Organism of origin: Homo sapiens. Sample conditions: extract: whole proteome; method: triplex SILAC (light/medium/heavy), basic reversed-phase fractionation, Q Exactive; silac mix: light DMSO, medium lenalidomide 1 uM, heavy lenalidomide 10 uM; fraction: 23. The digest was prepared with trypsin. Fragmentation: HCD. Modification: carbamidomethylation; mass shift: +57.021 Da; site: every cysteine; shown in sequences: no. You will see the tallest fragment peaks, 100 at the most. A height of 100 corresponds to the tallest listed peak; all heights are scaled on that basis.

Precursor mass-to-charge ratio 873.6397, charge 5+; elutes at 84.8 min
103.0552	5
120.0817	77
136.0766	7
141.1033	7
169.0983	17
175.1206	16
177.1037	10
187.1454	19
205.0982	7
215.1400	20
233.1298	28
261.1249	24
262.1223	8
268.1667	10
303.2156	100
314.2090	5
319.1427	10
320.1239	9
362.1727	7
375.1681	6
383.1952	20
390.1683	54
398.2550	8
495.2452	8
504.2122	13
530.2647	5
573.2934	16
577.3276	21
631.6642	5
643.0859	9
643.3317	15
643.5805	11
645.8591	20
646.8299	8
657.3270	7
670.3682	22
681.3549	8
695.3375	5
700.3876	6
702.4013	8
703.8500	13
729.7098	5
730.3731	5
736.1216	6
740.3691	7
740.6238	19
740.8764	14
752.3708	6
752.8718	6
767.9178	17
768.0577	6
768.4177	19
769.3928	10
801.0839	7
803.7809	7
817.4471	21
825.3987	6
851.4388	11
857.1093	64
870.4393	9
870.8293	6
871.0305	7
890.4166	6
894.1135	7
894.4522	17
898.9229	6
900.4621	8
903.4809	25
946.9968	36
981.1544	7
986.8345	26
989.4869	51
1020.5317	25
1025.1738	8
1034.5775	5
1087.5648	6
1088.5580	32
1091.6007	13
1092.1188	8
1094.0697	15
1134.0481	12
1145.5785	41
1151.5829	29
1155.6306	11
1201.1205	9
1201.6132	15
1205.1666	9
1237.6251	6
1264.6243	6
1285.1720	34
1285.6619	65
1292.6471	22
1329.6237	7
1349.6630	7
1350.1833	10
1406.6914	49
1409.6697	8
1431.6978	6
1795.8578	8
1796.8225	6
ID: RLQSGQFGDVGFNPYEPAVDFFSGDVMIHPVTNRPADKR (prob. 0.99)
Intensity explained: 72%
Bond coverage: 22 of 38
Protein: Ribosome biogenesis protein BOP1 (BOP1, Q14137)
Taxon: Homo sapiens
Neutral mass: 4363.162 Da
Stretches of unproven order: R1-Q3, S4-Q6, G8-D9, Y15-E16, P17-A18, G24-V26, P30-D37
Peak assignments: 175.1206 y1 +R, 303.2156 y2 +K, 577.3276 y10^2+, 645.8591 y11^2+ +H, 702.4013 y12^2+ +I, 767.9178 y13^2+ +M, 903.4809 y16^2+ +GDV, 946.9968 y17^2+ +S, 631.6642 y17^3+, 1020.5317 y18^2+ +F, 1094.0697 y19^2+ +F, 729.7098 y19^3+, 1151.5829 y20^2+ +D, 768.0577 y20^3+, 1201.1205 y21^2+ +V, 801.0839 y21^3+, 1285.1720 y23^2+ +PA, 857.1093 y23^3+, 986.8345 y26^3+ +PYE, 398.2550 b3 +RLQ, 670.3682 b6 +SGQ, 817.4471 b7 +F, 989.4869 b9 +GD, 495.2452 b9^2+, 1088.5580 b10 +V, 1145.5785 b11 +G, 573.2934 b11^2+, 1292.6471 b12 +F, 646.8299 b12^2+, 1406.6914 b13 +N, 703.8500 b13^2+, 752.3708 b14^2+ +P, 1795.8578 b16 +YE, 695.3375 b13-NH3^2+, 825.3987 b15-NH3^2+, 141.1033 internal PA-CO, 169.0983 internal PA, 177.1037 internal FG-CO, 205.0982 internal FG, 233.1298 internal PY-CO, 261.1249 internal PY, 262.1223 internal FN, 268.1667 internal PAV, 319.1427 internal GFN, 320.1239 internal FGD, 362.1727 internal VDF, 375.1681 internal NPY, 383.1952 internal PAVD, 390.1683 internal PYE, 504.2122 internal NPYE, 530.2647 internal PAVDF, 657.3270 internal PYEPAV, 120.0817 immonium F, 136.0766 immonium Y, 752.8718 b14^2+ iso1, 768.4177 y13^2+ iso1, 1201.6132 y21^2+ iso1